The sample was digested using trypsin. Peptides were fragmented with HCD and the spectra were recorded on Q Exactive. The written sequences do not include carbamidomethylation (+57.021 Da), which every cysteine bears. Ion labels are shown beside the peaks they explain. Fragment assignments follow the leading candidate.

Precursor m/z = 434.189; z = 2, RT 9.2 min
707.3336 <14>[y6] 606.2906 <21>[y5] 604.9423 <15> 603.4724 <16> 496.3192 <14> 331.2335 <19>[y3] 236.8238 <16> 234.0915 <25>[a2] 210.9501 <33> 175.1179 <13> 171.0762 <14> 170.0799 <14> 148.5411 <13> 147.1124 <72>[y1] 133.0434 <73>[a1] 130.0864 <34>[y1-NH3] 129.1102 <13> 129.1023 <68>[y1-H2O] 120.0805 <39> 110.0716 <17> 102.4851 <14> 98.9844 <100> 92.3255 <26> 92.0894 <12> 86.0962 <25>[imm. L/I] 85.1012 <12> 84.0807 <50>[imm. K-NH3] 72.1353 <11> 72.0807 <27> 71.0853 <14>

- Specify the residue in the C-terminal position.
  It is lysine (K).

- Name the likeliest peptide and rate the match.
  CTCDALK (very likely)

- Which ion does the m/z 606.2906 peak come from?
  What appears at m/z 606.2906 is y5, namely the last 5 residues (CDALK), charge 1+.